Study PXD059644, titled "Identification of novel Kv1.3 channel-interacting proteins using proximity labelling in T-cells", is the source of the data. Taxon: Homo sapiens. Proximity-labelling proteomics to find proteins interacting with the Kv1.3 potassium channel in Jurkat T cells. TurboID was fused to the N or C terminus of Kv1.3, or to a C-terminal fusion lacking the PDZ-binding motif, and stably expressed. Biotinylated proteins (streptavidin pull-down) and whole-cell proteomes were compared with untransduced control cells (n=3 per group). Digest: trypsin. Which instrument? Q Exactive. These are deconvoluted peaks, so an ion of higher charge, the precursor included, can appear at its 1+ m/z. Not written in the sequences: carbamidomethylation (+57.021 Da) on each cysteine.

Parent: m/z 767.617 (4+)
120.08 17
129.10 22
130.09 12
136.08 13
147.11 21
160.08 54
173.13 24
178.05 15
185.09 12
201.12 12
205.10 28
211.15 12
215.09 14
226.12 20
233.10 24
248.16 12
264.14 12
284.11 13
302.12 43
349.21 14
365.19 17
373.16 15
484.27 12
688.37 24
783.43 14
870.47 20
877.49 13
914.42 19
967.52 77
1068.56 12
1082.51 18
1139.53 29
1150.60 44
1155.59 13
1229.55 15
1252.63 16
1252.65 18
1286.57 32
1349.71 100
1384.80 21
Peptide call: MTSIGPAESHPHTPQM(ox)PPSTPSSSFLTTK
Assignment confidence: highly likely
Modifications: oxidation on M16
Formula: C132H207N35O45S2
Monoisotopic mass: 3066.4427 Da
Explained intensity: 60%
Protein: Gamma-interferon-inducible protein 16 (IFI16, Q16666)
Taxon: Homo sapiens
Precursor neutral mass: 3066.439 Da
Identified fragments:
| m/z | ion |
|---|---|
| 120.08 | F immonium |
| 129.10 | y1-H2O |
| 130.09 | y1-NH3 |
| 147.11 | y1 |
| 173.13 | int(SI-CO) |
| 185.09 | int(PS) |
| 201.12 | int(SI) |
| 205.10 | a2 |
| 215.09 | b2-H2O |
| 226.12 | int(PQ) |
| 233.10 | b2 |
| 248.16 | y2 |
| 302.12 | b3-H2O |
| 349.21 | y3 |
| 373.16 | int(PQM(ox)) |
| 484.27 | y9²⁺ |
| 783.43 | y7 |
| 870.47 | y8 |
| 967.52 | y9 |
| 1068.56 | y10 |
| 1155.59 | y11 |
| 1252.65 | y12 |
| 1349.71 | y13 |